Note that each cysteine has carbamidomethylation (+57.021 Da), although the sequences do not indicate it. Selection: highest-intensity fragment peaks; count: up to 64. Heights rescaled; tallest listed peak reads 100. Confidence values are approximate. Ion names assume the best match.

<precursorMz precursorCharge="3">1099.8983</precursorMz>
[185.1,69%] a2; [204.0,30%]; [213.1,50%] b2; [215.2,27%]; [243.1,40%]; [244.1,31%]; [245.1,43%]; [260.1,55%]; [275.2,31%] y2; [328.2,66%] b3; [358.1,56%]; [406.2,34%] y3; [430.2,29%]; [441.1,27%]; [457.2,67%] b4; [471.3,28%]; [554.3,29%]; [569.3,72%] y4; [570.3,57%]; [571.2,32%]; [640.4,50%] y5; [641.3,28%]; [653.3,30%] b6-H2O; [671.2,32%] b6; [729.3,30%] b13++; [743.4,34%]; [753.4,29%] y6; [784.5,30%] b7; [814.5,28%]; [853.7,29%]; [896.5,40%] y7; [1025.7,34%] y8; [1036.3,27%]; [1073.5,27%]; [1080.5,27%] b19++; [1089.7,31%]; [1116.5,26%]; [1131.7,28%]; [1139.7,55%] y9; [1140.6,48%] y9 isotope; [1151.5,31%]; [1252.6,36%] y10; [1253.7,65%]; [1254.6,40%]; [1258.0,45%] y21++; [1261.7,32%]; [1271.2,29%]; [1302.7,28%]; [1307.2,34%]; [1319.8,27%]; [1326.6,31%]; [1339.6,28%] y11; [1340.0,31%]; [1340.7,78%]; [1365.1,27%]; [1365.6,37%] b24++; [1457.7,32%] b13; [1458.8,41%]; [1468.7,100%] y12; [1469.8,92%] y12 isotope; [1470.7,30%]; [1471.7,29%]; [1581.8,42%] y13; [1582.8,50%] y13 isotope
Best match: VLDELTLSKTDLEMQIESLNEE[Methyl]LAYMKK
Confidence in the match: medium, 80%
Alternative assignments: VLDELTLSKTDLEMQIESLNE[Methyl]ELAYMKK - very low, 10%
The site of the modification is ambiguous.
Measured neutral mass: 3296.673 Da

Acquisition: The sample originates from Homo sapiens. Pilot clinical proteomics study testing whether proteins measured in residual ThinPrep cervical cytology samples (notably MCM3 and EVPL) can discriminate women with no lesion (NILM), ASC-US and low-grade lesion or worse (≥LSIL). These runs are the label-free DDA shotgun analyses of individual patient ThinPrep samples, measured in monthly batches on two Orbitrap instruments; targeted PRM was used for quantification. The sample: material: cervical cytology cells (ThinPrep liquid-based sample); method: Orbitrap Fusion Lumos, DDA. The proteins were cleaved with trypsin. The fragment scans are low resolution (about ±0.5 m/z).